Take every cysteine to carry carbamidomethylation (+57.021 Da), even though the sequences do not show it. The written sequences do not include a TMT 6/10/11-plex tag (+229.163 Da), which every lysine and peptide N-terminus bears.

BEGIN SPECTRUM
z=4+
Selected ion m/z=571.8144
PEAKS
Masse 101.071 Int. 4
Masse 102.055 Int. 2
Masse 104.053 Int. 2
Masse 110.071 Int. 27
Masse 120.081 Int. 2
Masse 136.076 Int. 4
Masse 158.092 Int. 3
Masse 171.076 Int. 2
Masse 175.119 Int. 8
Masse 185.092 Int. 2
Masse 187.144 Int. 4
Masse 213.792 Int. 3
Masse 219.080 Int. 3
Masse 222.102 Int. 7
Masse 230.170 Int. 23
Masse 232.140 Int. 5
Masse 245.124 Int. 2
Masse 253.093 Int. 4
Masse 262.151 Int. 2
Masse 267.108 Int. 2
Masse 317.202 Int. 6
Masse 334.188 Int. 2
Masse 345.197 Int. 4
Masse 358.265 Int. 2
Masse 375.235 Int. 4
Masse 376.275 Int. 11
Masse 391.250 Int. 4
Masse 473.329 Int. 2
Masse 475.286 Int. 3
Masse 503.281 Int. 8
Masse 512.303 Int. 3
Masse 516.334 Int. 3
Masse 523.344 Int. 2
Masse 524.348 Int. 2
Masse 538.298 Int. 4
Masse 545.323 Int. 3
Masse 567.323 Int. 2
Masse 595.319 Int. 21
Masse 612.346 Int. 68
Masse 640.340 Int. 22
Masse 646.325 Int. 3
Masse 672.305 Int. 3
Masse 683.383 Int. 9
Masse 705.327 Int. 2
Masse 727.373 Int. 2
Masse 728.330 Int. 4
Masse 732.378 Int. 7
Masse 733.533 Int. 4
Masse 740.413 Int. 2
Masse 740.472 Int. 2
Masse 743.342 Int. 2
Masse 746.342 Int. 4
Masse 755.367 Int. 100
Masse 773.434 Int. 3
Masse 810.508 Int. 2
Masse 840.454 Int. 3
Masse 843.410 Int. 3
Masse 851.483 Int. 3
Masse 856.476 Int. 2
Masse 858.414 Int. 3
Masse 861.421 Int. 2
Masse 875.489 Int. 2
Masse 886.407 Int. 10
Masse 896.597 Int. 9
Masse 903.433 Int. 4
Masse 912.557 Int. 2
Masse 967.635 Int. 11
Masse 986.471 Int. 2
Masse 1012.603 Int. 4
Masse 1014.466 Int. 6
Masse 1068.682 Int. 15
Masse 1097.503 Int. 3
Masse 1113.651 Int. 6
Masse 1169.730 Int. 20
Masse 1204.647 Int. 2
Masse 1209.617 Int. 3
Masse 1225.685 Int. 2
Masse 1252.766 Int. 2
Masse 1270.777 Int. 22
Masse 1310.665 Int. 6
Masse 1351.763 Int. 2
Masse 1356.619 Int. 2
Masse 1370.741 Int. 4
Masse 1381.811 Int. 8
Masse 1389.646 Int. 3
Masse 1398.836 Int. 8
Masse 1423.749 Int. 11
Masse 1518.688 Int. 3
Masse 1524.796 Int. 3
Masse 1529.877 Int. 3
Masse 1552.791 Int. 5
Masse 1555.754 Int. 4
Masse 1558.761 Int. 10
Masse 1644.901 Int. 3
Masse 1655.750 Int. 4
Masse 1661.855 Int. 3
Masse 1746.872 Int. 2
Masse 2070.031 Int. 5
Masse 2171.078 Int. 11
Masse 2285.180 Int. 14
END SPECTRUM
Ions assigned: 376.275: y1, 733.533: y2, 896.597: y3, 967.635: y4, 1068.682: y5, 1169.730: y6, 1270.777: y7, 1398.836: y8, 1529.877: y9, 1644.901: y10, 317.202: b1, 503.281: b2, 640.340: b3, 755.367: b4, 886.407: b5, 1014.466: b6, 358.265: y1-18, 1252.766: y7-18, 1381.811: y8-17, 1097.503: b7-18, 475.286: a2, 612.346: a3, 727.373: a4, 858.414: a5, 986.471: a6, 253.093: int(HD), 101.071: imm. Q, 104.053: imm. M, 110.071: imm. H, 136.076: imm. Y, 230.170: cleaved tag
Proposed peptide: SWHDMQTTTAYKK - 99%
Modified residues: only the fixed ones
Molecular formula: C94[13C]12H165N22[15N]3O28S
Calculated mass: 2283.2290 Da
Mass error: -0.2 ppm
Protein match: Tumor protein D53 (TPD52L1, Q16890)
Location: 86-98
Taxon: Homo sapiens
Measured neutral mass: 2283.228 Da
Order not fixed by the main ion series: none

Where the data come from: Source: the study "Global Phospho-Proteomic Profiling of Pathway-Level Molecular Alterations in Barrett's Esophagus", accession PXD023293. Sampled organism(s): Homo sapiens. The sample: material: esophageal biopsy; multiplexed: Barrett's esophagus, paired adjacent normal and non-Barrett's control biopsies. The peptides come from proteins digested with trypsin. Spectra from Q Exactive HF-X. Charge deconvolution was applied to those fragments whose charge was readable.